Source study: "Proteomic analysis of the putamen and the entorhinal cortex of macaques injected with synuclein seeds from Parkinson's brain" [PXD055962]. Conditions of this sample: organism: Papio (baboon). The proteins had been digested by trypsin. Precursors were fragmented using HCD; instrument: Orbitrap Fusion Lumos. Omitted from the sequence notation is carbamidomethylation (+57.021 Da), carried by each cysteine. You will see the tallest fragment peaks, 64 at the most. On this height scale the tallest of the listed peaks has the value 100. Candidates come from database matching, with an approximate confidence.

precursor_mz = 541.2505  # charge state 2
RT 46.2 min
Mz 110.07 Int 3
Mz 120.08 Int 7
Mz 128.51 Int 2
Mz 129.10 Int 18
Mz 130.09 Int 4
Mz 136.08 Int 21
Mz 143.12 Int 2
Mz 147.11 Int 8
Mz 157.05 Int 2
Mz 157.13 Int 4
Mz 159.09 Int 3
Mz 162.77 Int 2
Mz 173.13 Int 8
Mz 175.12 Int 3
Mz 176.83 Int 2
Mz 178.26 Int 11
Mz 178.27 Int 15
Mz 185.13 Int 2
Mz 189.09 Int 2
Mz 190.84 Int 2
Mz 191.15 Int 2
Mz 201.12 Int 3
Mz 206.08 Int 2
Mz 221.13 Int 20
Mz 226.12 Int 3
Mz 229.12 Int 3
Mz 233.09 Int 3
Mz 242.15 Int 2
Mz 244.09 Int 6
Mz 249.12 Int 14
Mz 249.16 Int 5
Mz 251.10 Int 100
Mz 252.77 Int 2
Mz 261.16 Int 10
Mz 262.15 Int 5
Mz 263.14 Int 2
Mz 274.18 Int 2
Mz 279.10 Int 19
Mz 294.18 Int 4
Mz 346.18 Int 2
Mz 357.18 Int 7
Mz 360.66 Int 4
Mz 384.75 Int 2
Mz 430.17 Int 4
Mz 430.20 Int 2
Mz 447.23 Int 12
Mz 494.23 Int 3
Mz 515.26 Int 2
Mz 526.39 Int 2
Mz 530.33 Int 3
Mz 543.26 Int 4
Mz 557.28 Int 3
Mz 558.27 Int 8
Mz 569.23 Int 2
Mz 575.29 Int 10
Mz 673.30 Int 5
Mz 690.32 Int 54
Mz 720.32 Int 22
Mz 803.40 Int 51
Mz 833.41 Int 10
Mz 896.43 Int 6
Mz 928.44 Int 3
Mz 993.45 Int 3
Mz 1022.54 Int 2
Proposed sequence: DYIDQWNK
Match confidence: 99%
Calculated monoisotopic mass: 1080.4876 Da | Explained intensity: 64% | Bond coverage: 6 of 7 | Precursor neutral mass: 1080.486 Da | Stretches of unproven order: D1-Y2
Fragment ions:
- y1-H2O, 129.10
- y1-NH3, 130.09
- immonium Y, 136.08
- y1, 147.11
- immonium W, 159.09
- int. ID-CO, 201.12
- int. ID, 229.12
- int. DQ, 244.09
- a2, 251.10
- y2, 261.16
- b2, 279.10
- int. IDQ, 357.18
- int. DQW, 430.17
- y3-NH3, 430.20
- y3, 447.23
- int. IDQW, 543.26
- y4-H2O, 557.28
- y4-NH3, 558.27
- y4, 575.29
- y5-NH3, 673.30
- y5, 690.32
- y6, 803.40